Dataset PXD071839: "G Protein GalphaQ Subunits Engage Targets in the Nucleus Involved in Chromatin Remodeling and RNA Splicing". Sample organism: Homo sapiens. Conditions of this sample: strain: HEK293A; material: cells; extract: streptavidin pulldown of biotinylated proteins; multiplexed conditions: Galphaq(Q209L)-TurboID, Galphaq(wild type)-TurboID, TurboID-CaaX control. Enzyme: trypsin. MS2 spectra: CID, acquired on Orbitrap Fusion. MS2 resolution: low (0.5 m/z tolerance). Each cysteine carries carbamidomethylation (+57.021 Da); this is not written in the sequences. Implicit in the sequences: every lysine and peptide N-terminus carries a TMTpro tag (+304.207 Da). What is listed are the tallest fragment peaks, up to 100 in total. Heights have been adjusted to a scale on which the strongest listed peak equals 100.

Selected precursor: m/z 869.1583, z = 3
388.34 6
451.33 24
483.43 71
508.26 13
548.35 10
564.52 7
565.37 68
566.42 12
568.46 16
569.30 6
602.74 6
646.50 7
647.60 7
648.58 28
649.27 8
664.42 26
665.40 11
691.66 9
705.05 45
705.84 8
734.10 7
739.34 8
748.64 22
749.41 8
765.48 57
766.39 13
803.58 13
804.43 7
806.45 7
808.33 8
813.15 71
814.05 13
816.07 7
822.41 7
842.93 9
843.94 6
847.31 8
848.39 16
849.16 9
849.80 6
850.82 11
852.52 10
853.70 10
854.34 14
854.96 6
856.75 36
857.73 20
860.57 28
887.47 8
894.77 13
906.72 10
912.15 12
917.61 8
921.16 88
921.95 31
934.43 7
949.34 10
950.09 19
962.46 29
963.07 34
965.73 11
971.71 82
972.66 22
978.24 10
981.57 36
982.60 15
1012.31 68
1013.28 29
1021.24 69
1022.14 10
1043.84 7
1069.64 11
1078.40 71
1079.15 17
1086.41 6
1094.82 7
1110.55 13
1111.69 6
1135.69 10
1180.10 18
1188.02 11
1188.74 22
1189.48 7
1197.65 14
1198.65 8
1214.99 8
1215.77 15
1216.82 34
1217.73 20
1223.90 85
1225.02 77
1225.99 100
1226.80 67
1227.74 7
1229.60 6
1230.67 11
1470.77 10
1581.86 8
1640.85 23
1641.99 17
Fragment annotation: 451.33 y1, 565.37 y2, 664.42 y3, 765.48 y4, 981.57 y6, 1110.55 y7, 1197.65 y8, 1470.77 y10, 1640.85 y12, 1094.82 y14^2+, 965.73 b3, 483.43 b3^2+, 1135.69 b5, 568.46 b5^2+, 648.58 b6^2+, 705.05 b7^2+, 748.64 b8^2+, 813.15 b9^2+, 856.75 b10^2+, 921.16 b11^2+, 971.71 b12^2+, 1021.24 b13^2+, 1078.40 b14^2+, 548.35 y2-NH3, 646.50 y3-H2O, 912.15 b11-H2O^2+, 566.42 y2 iso1, 665.40 y3 iso1, 766.39 y4 iso1, 982.60 y6 iso1, 1111.69 y7 iso1, 1198.65 y8 iso1, 1641.99 y12 iso1
ID: LKDGLCLSESETVNK (very strong)
Mods: only the fixed ones | Theoretical neutral mass: 2604.4614 Da | Precursor mass error: -3.2 ppm | Bonds covered: 12 of 14 | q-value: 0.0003 | From protein: Ankyrin repeat and LEM domain-containing protein 2 (ANKLE2, Q86XL3) | Protein positions: 281-295 | Neutral mass: 2604.453 Da